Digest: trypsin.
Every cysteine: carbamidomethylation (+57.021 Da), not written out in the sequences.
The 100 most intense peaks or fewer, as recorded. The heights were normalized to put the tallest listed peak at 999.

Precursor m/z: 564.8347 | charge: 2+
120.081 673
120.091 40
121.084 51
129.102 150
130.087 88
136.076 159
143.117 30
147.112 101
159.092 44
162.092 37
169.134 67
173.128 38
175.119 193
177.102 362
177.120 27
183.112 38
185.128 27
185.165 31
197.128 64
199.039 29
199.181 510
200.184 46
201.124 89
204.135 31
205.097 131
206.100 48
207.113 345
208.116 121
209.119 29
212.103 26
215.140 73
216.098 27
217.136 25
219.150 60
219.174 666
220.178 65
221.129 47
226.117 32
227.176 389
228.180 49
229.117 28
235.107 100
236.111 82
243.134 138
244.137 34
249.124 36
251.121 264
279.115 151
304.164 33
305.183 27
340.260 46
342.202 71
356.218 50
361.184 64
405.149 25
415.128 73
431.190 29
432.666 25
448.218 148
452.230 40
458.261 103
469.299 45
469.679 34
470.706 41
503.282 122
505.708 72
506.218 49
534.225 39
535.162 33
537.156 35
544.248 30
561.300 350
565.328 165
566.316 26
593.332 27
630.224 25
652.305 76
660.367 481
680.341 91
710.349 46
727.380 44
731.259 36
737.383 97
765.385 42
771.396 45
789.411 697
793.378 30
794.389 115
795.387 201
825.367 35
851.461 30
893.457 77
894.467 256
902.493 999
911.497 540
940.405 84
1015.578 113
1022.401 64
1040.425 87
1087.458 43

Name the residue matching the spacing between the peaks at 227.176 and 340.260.
With a residue mass of 113.084, leucine or isoleucine (L/I) matches the gap of 113.084.

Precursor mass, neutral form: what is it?
Neutral mass = 2 × (m/z − 1.00728) = 1127.655 Da.

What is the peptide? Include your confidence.
  LLLEVISGER [99%]

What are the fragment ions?
175.119 -> y1 | 199.181 -> a2 | 200.184 -> a2 M+1 | 227.176 -> b2 | 228.180 -> b2 M+1 | 304.164 -> y2 | 340.260 -> b3 | 342.202 -> internal LEV | 356.218 -> internal LLE | 361.184 -> y3 | 431.190 -> y4-NH3 | 448.218 -> y4 | 469.299 -> b4 | 561.300 -> y5 | 660.367 -> y6 | 771.396 -> y7-H2O | 789.411 -> y7 | 902.493 -> y8 | 1015.578 -> y9

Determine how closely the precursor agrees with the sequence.
Error -0.2 ppm vs. calculated m/z 564.8348.

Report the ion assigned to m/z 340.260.
The ion observed at m/z 340.260 is b3. It represents the first 3 residues (LLL), charge 1+.

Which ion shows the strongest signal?
The peak at m/z 902.493 is assigned to y8, which represents the last 8 residues (LEVISGER), charge 1+.